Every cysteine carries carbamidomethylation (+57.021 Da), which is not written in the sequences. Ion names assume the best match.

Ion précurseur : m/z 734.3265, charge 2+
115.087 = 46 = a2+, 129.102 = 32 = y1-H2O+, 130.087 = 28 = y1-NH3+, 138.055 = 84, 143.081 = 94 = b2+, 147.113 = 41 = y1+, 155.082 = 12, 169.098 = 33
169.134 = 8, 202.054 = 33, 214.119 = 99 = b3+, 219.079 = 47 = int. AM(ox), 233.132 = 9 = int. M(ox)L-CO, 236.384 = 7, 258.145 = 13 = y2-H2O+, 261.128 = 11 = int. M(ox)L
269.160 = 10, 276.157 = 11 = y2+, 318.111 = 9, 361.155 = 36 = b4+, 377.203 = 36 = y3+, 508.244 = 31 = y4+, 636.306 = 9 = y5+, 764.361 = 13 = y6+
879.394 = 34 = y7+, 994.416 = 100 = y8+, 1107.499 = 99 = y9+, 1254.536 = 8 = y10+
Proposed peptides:
1. AAAM(ox)LDDQQMTEK (0.99)
Chemical formula: C58H98N16O24S2 | Calculated monoisotopic mass: 1466.6381 Da | Matched intensity: 80% | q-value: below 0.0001 | Measured neutral mass: 1466.638 Da | Residues the ladder does not order: none

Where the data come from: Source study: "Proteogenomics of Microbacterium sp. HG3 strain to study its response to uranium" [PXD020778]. The sample was obtained from Microbacterium sp. Sample conditions: strain: HG3. Cleavage enzyme: trypsin. The experiment used Q Exactive HF as its mass spectrometer.